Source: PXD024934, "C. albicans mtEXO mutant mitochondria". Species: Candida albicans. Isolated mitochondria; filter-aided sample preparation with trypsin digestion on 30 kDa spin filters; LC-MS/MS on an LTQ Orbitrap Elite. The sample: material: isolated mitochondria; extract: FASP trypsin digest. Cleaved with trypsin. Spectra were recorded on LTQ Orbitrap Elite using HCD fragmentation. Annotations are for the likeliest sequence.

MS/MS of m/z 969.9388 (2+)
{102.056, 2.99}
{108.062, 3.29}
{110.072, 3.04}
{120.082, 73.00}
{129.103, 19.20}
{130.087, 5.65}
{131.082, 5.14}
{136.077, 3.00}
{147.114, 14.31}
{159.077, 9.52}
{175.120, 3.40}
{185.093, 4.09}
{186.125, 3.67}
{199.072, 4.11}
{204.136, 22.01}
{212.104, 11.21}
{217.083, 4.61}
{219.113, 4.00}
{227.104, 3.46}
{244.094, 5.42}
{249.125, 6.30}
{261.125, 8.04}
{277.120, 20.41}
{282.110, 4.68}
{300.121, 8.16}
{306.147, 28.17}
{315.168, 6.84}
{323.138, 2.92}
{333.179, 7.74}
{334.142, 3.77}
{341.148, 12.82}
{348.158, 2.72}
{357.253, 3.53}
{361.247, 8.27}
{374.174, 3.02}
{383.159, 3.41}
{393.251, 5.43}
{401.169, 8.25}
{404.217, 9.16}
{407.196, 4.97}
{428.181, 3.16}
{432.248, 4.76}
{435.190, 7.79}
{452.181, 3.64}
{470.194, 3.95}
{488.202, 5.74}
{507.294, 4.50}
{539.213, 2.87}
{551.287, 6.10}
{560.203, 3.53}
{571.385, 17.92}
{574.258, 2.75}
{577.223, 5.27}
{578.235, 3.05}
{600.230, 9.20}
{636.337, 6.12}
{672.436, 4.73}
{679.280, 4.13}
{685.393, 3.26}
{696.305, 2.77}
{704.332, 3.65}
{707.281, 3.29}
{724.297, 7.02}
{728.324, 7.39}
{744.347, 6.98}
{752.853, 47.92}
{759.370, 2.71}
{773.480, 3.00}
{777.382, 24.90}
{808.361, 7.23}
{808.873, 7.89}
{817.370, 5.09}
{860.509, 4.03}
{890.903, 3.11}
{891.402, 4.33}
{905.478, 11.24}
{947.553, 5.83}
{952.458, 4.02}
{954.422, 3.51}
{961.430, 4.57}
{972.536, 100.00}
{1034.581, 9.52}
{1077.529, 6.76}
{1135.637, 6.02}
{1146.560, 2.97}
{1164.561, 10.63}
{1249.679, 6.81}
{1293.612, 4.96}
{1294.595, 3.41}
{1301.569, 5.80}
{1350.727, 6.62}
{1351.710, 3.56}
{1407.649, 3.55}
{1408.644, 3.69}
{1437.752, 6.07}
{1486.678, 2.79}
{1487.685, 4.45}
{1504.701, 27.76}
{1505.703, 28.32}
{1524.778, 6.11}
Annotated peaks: {"147.114": "y1 +K", "204.136": "y2 +G", "333.179": "y3 +E", "404.217": "y4 +A", "551.287": "y5 +F", "777.382": "y7 +PE", "905.478": "y8 +K", "1077.529": "y10 +GD", "1164.561": "y11 +S", "1293.612": "y12 +E", "1407.649": "y13 +N", "704.332": "y13^2+", "1504.701": "y14 +P", "752.853": "y14^2+", "817.370": "y15^2+ +E", "890.903": "y16^2+ +F", "159.077": "b2 +SA", "306.147": "b3 +F", "435.190": "b4 +E", "129.103": "y1-H2O", "130.087": "y1-NH3", "186.125": "y2-H2O", "315.168": "y3-H2O", "759.370": "y7-H2O", "1146.560": "y11-H2O", "1486.678": "y14-H2O", "1487.685": "y14-NH3", "744.347": "y14-NH3^2+", "131.082": "a2", "407.196": "a4", "961.430": "parent-NH3^2+", "199.072": "int(ES-H2O)", "212.104": "int(PN)", "217.083": "int(ES)", "219.113": "int(AF)", "227.104": "int(EP)", "244.094": "int(NE)", "249.125": "int(FE-CO)", "277.120": "int(FE)", "323.138": "int(EPN-H2O)", "341.148": "int(EPN)", "348.158": "int(AFE)", "374.174": "int(FEP)", "428.181": "int(PNES)", "470.194": "int(EPNE)", "574.258": "int(PEFAE)", "600.230": "int(PNESGD)", "102.056": "imm E", "120.082": "imm F", "891.402": "y16^2+ iso1", "1408.644": "y13 iso1", "1505.703": "y14 iso1"}
Putative peptide: SAFEPNESGDKPEFAEGK (fairly high, 90%)
Monoisotopic mass: 1937.8643 Da
Mass error: -0.6 ppm
Backbone bonds with an ion: 14 of 17
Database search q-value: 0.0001
Source protein: Uridylate kinase (URA6, Q59KZ3)
Observed mass: 1937.863 Da